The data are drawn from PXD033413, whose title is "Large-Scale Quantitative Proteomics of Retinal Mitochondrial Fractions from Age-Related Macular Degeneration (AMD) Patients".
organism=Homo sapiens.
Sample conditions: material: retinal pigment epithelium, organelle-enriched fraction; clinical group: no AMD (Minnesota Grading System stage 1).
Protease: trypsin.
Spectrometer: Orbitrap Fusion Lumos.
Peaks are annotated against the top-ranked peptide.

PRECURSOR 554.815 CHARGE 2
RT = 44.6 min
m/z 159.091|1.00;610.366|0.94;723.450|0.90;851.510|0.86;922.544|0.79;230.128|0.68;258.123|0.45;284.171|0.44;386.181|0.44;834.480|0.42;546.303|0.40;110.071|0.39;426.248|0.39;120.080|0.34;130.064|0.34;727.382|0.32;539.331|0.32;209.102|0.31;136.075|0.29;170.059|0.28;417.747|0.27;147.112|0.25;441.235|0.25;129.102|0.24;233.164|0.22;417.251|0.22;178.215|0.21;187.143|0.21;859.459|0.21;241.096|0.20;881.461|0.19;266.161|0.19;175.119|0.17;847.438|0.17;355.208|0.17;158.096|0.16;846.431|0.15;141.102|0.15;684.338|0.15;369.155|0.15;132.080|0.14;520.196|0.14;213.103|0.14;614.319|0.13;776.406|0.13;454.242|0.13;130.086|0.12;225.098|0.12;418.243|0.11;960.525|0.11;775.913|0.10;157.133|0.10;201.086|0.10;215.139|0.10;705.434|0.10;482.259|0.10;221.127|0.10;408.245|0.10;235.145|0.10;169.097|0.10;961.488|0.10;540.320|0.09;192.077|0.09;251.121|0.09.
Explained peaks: 147.112 (y1) | 284.171 (y2) | 355.208 (y3) | 426.248 (y4) | 539.331 (y5) | 610.366 (y6) | 723.450 (y7) | 851.510 (y8) | 922.544 (y9) | 258.123 (b2) | 386.181 (b3) | 129.102 (y1-H2O) | 130.086 (y1-NH3) | 266.161 (y2-H2O) | 834.480 (y8-NH3) | 417.747 (y8-NH3²⁺) | 369.155 (b3-NH3) | 230.128 (a2) | 546.303 (parent-NH3²⁺) | 209.102 (int(AH)) | 110.071 (immonium H) | 159.091 (immonium W)
First choice: WAQLAIAAHK
How sure: very high, 99%
Mods: none
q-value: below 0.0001
From protein: Unconventional myosin-VIIa (MYO7A, Q13402)
Observed mass: 1107.615 Da
Order not shown by the fragments: none